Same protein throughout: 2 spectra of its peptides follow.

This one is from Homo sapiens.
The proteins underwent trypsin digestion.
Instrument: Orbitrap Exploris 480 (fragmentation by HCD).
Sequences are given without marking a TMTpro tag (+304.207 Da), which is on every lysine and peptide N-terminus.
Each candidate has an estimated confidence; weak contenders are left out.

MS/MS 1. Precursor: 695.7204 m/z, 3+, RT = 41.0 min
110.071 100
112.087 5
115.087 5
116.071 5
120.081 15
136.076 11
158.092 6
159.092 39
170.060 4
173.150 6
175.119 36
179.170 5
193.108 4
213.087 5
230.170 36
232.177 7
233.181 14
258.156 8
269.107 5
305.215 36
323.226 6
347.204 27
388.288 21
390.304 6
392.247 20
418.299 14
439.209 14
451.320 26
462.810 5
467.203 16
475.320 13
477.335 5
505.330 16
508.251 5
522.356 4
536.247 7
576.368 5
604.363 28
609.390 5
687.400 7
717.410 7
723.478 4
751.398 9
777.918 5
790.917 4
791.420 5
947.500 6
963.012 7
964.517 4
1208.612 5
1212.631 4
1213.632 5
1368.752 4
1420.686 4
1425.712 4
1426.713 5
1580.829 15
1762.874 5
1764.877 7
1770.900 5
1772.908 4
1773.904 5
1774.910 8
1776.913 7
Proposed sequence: SLPDTELMKDTAR
Conf.: near certain, 99%
Not ruled out: -
Ion assignments: R-NH3 immonium 112.087, y1-NH3 158.092, y1 175.119, tag ion 305.215, y3 347.204, b1 392.247, a2 477.335, b2 505.330, b4 717.410, y11^2 790.917, y11^2 M+1 791.420, b6 947.500, y9 1368.752, y11 1580.829

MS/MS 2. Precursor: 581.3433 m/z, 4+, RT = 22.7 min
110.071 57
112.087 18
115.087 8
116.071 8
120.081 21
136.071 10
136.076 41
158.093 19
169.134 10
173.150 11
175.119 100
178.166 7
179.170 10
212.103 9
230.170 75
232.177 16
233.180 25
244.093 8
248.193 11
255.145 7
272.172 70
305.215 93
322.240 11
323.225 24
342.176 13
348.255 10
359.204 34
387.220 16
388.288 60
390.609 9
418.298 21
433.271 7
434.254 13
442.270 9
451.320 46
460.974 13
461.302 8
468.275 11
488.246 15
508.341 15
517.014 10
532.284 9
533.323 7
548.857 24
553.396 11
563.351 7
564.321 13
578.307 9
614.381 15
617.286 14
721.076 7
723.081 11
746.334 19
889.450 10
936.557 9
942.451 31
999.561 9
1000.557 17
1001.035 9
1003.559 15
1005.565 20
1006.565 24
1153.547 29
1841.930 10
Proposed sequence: KKPNPVEEEPSR
Conf.: very likely, 95%
Not ruled out: -
Ion assignments: R-NH3 immonium 112.087, y1-NH3 158.093, y1 175.119, tag ion 305.215, y3-NH3 342.176, y3 359.204, b2^3 390.609, b4^3 460.974, y4 488.246, y5 617.286, y6 746.334, y8 942.451, y10 1153.547

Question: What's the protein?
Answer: Proliferation marker protein Ki-67 (MKI67, P46013).